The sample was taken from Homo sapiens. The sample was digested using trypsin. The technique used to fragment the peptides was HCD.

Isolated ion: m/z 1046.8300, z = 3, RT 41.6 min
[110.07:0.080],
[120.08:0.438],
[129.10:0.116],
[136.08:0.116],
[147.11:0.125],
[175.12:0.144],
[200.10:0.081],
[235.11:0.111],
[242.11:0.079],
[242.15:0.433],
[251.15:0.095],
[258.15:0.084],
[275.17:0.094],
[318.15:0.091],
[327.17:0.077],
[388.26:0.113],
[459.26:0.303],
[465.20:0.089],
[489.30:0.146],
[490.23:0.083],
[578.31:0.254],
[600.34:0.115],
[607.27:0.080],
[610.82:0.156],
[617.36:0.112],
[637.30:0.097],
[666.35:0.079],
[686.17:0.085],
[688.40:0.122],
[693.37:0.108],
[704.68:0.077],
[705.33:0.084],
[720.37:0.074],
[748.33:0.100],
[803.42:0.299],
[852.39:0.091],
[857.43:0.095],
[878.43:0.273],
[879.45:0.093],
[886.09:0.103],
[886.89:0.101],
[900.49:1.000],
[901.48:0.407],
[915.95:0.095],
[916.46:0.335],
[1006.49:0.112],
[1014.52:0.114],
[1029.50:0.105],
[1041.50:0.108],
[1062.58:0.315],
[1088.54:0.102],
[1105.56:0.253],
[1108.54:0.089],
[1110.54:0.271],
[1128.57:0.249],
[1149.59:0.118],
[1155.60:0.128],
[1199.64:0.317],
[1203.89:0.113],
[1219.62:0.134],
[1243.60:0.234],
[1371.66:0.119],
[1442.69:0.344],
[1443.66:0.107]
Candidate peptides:
1) TSFTADQLQVMQAQFAQDNNPDAQTLQK (prob. 0.90)
Theoretical neutral mass: 3137.4724 Da
Mass error: -1.3 ppm
Organism: Homo sapiens
Precursor neutral mass: 3137.468 Da
Order taken from the database: T1-F15, P21-D22
Ion assignments: immonium F 120.08, y1-H2O 129.10, y1 147.11, y2-NH3 258.15, y2 275.17, b3-H2O 318.15, y3 388.26, y4 489.30, b5-H2O 490.23, y5-NH3 600.34, y5 617.36, y6 688.40, y8 900.49, y9 1014.52, y10 1128.57, y11 1243.60, y12 1371.66, y13 1442.69